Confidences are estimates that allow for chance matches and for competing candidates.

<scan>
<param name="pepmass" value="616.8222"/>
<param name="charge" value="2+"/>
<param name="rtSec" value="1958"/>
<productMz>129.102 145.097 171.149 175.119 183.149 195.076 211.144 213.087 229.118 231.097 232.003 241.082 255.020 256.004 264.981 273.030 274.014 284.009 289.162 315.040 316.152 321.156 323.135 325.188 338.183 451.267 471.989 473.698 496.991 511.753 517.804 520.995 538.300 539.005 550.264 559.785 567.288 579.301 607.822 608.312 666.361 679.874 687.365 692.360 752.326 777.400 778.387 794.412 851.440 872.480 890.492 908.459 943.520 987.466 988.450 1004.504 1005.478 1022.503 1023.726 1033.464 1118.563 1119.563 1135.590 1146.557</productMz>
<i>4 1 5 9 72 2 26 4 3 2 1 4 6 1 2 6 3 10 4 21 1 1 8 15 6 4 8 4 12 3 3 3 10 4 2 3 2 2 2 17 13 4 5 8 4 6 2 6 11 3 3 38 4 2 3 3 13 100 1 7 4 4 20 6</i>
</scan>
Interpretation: PLNGGQQSLYR [99%]
Backbone bonds with an ion: 10 of 10
From protein: Nanos homolog 2 (NANOS2, P60321)
Residues: 115-125
Species: Homo sapiens
Observed mass: 1231.630 Da
Order taken from the database: none
What each peak is:
ion	m/z
y1 +R	175.119
y2 +Y	338.183
y3 +L	451.267
y4 +S	538.300
y5 +Q	666.361
y6 +Q	794.412
y7 +G	851.440
y8 +G	908.459
y9 +N	1022.503
y9++	511.753
y10 +L	1135.590
b2 +PL	211.144
b3 +N	325.188
b6 +GGQ	567.288
y2-NH3	321.156
y9-NH3	1005.478
y10-NH3	1118.563
y10-NH3++	559.785
b6-NH3	550.264
a2	183.149
parent-H2O++	607.822
parent-NH3++	608.312
y10-NH3 M+1	1119.563

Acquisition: Sample species: Homo sapiens. MS2 fragmentation method: HCD.